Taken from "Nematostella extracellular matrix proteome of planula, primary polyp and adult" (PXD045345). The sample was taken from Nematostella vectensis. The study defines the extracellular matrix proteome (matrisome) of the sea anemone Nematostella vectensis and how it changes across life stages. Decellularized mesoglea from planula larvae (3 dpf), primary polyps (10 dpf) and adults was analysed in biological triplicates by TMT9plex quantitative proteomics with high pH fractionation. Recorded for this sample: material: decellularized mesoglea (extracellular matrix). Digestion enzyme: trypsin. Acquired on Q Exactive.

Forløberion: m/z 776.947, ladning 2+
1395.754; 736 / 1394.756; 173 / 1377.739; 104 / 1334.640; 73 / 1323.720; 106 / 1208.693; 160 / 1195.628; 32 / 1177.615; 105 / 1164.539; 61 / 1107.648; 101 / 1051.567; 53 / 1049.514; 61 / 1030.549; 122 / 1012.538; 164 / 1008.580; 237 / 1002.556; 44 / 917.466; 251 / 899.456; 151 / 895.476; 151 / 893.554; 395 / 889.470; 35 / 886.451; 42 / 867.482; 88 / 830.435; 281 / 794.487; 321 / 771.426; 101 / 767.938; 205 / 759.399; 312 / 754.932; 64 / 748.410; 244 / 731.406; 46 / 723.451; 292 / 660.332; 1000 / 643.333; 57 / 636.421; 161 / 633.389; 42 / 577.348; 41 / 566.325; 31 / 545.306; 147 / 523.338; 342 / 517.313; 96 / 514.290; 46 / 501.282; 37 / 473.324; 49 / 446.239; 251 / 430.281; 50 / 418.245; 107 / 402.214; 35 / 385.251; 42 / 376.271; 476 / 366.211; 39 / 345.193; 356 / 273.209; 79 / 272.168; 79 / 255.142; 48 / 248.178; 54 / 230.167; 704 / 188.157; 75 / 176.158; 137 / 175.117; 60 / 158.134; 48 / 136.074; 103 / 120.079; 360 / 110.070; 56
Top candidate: [+229.1629]-DTVDVASLFK[+229.1629] [0.99]
Molecular formula: C65[13C]8H119N13[15N]2O21; Theoretical neutral mass: 1551.8914 Da; Explained intensity: 69%; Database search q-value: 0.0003; Source protein: Peroxiredoxin-5 (NEMVEDRAFT_v1g211830, A7SG98); Species: Nematostella vectensis; Observed mass: 1551.879 Da; Residues the ladder does not order: none
Fragment ions: 660.33: b4; 230.17: cleaved tag; 376.27: y1; 893.55: y6; 120.08: imm. F; 345.19: b1; 523.34: y2; 794.49: y5; 759.40: b5; 723.45: y4; 830.44: b6; 446.24: b2; 917.47: b7; 1008.58: y7; 767.94: p-H2O²⁺; 1012.54: b8-H2O; 636.42: y3; 1208.69: y9; 899.46: b7-H2O; 545.31: b3; 1030.55: b8; 418.25: a2; 1177.62: b9; 1107.65: y8; 517.31: a3; 731.41: a5; 1002.56: a8; 889.47: a7